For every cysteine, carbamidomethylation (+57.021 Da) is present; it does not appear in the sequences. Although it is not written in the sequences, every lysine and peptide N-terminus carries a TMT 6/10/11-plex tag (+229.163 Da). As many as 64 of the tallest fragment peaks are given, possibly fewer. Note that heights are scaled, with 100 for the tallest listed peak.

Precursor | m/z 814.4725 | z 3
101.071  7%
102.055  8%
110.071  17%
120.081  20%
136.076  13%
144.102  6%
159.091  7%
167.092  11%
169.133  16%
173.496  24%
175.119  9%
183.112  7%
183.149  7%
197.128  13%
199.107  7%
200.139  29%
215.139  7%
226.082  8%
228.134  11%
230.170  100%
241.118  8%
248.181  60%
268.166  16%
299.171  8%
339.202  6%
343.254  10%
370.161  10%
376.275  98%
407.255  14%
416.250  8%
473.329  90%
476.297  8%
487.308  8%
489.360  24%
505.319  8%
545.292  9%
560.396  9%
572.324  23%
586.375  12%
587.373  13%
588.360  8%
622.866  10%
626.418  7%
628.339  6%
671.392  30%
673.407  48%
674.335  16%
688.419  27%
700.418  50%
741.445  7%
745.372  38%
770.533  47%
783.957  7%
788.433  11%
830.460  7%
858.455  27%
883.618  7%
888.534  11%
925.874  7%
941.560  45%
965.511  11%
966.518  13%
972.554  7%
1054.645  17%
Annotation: 376.28: y1 +K; 473.33: y2 +P; 587.37: y3 +N; 688.42: y4 +T; 888.53: y6 +TV; 343.25: b1 +L; 487.31: b3 +SG; 586.38: b4 +V; 700.42: b5 +N; 941.56: b7 +IQ; 1054.65: b8 +I; 671.39: y4-NH3; 101.07: imm. Q; 230.17: cleaved tag
Possible sequences:
* LSGVNIQIVGDDLTVTNPK, almost certain
Elemental formula: C102[13C]8H187N25[15N]2O34; Calculated monoisotopic mass: 2440.3943 Da; Precursor error: +0.6 ppm; Share of listed intensity explained: 42%; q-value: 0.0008; Observed mass: 2440.396 Da; Specificity: one end was not made by the enzyme; Residues whose order the peaks leave open: S2-G3, I6-Q7, V9-L13, T14-V15

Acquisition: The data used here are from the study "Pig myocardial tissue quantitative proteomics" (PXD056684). The specimen is from Sus scrofa domesticus. Sample conditions: strain: Large White; material: myocardial tissue. The proteins were cleaved with trypsin. Measured on Orbitrap Fusion (HCD).